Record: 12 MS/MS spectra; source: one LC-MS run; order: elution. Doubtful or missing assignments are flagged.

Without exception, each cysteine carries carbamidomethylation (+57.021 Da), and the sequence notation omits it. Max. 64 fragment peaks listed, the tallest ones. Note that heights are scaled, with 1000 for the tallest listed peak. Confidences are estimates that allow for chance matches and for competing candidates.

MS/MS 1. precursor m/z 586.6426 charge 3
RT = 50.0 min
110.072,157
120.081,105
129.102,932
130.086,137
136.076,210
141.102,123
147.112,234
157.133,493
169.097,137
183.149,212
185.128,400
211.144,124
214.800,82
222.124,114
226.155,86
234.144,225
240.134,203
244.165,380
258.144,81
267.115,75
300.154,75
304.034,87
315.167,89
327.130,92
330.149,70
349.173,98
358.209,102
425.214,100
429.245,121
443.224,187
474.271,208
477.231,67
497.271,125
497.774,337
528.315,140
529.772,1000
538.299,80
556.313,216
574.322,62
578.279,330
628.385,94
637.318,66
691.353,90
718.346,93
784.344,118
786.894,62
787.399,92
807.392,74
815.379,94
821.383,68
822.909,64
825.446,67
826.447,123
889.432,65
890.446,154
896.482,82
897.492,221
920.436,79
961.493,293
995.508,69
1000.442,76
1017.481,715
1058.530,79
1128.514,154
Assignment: no peptide assigned

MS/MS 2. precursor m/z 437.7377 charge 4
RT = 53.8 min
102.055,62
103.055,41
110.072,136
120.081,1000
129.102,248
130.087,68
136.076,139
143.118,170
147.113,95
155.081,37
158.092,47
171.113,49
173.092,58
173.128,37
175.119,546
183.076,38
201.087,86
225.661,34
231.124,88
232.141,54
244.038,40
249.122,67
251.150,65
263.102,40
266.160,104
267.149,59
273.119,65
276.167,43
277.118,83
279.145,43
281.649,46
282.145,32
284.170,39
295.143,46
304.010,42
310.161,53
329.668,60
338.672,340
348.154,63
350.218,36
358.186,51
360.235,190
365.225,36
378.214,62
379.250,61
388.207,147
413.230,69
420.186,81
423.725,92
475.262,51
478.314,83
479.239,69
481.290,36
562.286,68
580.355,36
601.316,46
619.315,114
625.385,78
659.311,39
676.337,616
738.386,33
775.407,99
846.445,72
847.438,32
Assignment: no confident match

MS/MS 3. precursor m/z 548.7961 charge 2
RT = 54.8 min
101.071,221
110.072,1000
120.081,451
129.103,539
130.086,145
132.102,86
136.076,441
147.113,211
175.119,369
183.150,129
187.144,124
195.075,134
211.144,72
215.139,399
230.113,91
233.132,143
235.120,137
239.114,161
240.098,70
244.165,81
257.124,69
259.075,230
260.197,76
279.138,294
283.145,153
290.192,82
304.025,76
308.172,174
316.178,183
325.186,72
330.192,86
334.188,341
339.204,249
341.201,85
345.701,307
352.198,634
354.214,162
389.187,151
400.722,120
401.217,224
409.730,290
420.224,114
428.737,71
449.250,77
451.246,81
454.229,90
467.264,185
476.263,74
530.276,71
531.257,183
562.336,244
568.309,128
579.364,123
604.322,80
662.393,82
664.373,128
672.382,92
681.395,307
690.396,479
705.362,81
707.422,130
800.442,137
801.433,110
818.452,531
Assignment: unknown

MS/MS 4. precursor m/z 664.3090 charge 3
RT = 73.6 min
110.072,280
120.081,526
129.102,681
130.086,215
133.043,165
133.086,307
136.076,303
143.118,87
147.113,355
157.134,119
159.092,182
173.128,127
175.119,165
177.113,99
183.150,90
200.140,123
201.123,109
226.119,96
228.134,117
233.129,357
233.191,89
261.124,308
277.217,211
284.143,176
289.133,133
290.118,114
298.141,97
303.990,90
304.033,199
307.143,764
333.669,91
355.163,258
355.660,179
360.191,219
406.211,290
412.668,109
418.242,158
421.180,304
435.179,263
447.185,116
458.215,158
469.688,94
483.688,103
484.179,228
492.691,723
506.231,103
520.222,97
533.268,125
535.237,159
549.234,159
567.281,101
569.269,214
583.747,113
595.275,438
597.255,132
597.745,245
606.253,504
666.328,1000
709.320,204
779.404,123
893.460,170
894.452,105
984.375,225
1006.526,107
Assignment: unidentified

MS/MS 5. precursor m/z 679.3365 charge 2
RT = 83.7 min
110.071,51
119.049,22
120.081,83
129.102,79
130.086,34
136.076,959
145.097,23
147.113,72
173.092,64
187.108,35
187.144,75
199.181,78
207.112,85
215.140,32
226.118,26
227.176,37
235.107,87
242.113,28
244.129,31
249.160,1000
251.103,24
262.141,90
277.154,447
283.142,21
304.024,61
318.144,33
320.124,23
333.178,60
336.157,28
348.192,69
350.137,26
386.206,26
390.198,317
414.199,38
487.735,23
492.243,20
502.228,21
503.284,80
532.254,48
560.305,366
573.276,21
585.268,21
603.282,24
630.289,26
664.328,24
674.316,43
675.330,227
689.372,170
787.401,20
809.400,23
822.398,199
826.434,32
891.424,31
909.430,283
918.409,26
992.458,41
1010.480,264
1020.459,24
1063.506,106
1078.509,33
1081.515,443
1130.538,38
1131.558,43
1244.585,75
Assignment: no peptide assigned

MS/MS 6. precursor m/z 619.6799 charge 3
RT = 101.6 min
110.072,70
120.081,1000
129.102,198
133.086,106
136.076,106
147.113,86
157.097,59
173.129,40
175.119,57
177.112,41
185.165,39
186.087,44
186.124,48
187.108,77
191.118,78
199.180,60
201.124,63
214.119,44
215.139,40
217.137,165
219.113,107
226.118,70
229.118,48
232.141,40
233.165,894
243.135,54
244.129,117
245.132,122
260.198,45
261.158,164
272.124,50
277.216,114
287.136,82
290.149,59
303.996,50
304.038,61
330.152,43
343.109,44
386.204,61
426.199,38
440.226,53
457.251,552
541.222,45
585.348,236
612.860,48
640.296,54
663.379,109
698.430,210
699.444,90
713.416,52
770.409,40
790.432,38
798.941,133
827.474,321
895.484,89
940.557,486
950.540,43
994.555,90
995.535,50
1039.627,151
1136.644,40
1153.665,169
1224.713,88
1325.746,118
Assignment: no peptide assigned

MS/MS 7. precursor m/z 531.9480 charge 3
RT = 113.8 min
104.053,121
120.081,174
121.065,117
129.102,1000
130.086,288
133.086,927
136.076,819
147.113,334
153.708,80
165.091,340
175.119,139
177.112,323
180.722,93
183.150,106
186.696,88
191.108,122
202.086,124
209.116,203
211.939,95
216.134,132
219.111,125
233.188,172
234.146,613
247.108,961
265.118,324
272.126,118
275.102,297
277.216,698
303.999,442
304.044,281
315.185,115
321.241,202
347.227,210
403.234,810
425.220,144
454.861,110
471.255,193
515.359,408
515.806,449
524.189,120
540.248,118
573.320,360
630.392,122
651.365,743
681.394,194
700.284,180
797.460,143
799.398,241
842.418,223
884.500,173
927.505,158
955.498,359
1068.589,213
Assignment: EYGVDLRDWILSK
Est. probability: 99%
Assignments:
m/z 129.102: y(1)-18
m/z 130.086: y(1)-17
m/z 136.076: immonium Y
m/z 147.113: y(1)
m/z 216.134: y(2)-18
m/z 234.146: y(2)
m/z 265.118: a(2)
m/z 272.126: int. GVD
m/z 275.102: b(2)-18
m/z 315.185: y(5)-17^2
m/z 347.227: y(3)
m/z 515.806: y(8)^2
m/z 573.320: y(9)^2
m/z 651.365: y(11)^2

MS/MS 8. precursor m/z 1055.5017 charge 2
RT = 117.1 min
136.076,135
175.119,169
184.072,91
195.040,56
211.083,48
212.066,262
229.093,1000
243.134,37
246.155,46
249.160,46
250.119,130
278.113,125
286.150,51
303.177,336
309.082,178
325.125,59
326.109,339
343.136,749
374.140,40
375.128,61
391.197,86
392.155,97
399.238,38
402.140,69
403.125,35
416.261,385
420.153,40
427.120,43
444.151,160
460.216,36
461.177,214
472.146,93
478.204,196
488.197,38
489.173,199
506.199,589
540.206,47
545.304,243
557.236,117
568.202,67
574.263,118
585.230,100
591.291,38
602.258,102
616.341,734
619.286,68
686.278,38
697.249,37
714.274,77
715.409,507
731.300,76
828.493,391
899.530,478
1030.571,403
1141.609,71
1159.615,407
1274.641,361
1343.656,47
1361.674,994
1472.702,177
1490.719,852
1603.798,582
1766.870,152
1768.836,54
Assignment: not identified

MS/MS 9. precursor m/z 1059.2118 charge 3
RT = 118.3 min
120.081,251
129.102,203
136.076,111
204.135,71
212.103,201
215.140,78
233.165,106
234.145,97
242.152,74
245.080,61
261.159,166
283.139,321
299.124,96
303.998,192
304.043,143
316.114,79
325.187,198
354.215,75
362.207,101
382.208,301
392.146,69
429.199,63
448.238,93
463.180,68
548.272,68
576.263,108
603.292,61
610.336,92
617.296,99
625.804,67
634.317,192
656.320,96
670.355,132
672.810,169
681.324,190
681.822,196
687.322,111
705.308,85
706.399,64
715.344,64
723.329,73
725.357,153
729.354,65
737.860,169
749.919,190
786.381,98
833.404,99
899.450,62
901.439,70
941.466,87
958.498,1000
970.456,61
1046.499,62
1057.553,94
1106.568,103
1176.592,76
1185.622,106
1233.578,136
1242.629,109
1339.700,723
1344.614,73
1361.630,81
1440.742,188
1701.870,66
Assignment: not identified

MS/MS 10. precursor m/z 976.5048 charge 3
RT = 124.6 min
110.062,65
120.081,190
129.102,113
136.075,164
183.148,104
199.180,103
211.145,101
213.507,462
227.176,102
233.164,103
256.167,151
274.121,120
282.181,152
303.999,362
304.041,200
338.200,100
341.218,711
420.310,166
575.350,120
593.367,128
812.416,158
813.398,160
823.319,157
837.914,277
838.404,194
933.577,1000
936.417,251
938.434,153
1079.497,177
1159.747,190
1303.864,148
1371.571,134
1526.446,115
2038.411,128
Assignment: not identified

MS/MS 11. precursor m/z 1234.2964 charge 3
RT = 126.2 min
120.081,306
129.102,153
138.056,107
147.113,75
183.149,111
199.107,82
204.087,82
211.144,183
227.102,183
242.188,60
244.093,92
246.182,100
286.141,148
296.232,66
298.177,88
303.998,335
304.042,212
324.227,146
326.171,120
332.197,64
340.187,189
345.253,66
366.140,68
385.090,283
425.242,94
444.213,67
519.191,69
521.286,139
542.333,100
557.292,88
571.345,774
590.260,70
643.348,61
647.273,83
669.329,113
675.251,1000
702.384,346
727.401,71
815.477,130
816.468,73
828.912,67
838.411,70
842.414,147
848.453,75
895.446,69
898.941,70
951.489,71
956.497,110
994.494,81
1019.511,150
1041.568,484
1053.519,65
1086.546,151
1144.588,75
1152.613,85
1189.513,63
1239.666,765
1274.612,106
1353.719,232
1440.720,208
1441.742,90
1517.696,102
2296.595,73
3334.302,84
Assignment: unidentified

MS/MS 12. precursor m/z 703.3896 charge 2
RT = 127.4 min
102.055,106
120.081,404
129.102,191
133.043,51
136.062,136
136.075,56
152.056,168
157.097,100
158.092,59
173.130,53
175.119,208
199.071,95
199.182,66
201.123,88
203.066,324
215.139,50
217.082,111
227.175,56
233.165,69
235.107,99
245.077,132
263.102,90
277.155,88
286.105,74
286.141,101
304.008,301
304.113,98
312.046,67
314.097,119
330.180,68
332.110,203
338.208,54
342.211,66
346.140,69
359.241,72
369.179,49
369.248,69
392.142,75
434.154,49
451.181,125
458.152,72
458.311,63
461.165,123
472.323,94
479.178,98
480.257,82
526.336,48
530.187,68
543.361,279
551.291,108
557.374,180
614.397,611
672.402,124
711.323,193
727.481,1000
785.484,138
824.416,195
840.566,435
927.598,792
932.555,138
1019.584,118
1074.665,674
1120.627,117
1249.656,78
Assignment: unidentified

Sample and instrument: Derived from Helicobacter cinaedi CCUG 18818 = ATCC BAA-847. Experimental condition: strain: ATCC BAA-847. Enzyme used for proteolysis: trypsin. Instrument used: Q Exactive HF.